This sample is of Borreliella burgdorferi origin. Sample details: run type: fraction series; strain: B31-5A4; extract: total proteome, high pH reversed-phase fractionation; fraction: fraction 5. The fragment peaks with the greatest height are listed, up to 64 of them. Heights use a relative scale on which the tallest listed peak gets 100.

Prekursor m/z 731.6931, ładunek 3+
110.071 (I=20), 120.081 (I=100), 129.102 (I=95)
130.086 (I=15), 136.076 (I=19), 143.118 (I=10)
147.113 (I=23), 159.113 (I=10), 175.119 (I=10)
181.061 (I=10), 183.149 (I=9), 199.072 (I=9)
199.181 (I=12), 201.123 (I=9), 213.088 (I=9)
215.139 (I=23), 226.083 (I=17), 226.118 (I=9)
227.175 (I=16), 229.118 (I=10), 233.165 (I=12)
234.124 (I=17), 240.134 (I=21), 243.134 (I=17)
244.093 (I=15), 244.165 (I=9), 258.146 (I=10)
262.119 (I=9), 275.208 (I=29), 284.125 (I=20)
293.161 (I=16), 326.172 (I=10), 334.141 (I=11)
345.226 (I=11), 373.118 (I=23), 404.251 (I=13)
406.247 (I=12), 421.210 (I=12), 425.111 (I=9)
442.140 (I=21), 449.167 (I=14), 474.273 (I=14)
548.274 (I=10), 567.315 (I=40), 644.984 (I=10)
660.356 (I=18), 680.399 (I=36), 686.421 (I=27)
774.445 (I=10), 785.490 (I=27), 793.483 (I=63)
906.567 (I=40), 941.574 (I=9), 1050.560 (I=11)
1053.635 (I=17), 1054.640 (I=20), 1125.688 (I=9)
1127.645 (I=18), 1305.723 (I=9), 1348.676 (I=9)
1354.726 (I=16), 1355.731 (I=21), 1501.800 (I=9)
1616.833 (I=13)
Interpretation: ENM(ox)SVNFDDAFILIYEKK via the M+1 peak
Est. probability: 90%
Mods: oxidation on M3
Monoisotopic mass: 2191.0507 Da
Bonds covered: 11 of 17
Annotation:
- y1, 147.11
- y2, 275.21
- y3, 404.25
- y4, 567.32
- y5, 680.40
- y6, 793.48
- y7, 906.57
- y8, 1053.64
- y11, 1354.73
- y12, 1501.80
- b2, 244.09
- y1-H2O, 129.10
- y1-NH3, 130.09
- b2-H2O, 226.08
- b3-H2O, 373.12
- int M(ox)SV, 334.14
- int YEK, 421.21
- int FDDA, 449.17
- Imm-F, 120.08
- Imm-Y, 136.08
- y8 M+1, 1054.64
- y11 M+1, 1355.73